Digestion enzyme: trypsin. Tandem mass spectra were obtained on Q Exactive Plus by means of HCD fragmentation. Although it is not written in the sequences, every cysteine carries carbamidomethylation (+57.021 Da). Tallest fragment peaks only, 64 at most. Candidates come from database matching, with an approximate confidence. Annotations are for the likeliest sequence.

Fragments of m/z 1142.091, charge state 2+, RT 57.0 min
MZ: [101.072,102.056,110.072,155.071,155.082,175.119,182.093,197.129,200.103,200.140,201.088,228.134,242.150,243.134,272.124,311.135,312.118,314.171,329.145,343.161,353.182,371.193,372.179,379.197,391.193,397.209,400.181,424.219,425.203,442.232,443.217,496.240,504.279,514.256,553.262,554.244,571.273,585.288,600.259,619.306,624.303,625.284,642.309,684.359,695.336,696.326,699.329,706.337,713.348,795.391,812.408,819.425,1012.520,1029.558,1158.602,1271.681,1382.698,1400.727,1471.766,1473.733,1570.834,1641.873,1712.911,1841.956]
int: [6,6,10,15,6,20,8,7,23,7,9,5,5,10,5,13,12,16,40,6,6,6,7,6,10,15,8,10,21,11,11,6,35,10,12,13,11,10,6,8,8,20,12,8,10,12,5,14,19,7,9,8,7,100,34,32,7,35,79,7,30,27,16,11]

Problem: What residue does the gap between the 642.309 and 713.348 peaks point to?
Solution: A residue mass of 71.037, that of alanine (A), matches the observed gap of 71.039.

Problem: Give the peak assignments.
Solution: 175.119 y1 +R, 391.193 y3 +SE, 504.279 y4 +I, 619.306 y5 +D, 706.337 y6 +S, 819.425 y7 +L, 1029.558 y9 +PL, 1158.602 y10 +E, 1271.681 y11 +L, 1400.727 y12 +E, 1471.766 y13 +A, 1570.834 y14 +V, 1641.873 y15 +A, 1712.911 y16 +A, 1841.956 y17 +E, 200.103 b2 +QA, 329.145 b3 +E, 442.232 b4 +I, 571.273 b5 +E, 642.309 b6 +A, 713.348 b7 +A, 182.093 b2-H2O, 311.135 b3-H2O, 312.118 b3-NH3, 424.219 b4-H2O, 425.203 b4-NH3, 553.262 b5-H2O, 554.244 b5-NH3, 624.303 b6-H2O, 625.284 b6-NH3, 695.336 b7-H2O, 696.326 b7-NH3, 795.391 b8-NH3, 101.072 a1, 201.088 internal-AE, 242.150 internal-AAV, 243.134 internal-EI, 272.124 internal-EAA, 314.171 internal-AEI, 371.193 internal-EAAV, 372.179 internal-EIE, 443.217 internal-AEIE, 102.056 imm E

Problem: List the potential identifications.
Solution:
1. QAEIEAAVAELEPLLSDISER	confident, 99%

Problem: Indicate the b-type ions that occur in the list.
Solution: b2, b3, b4, b5, b6 and b7.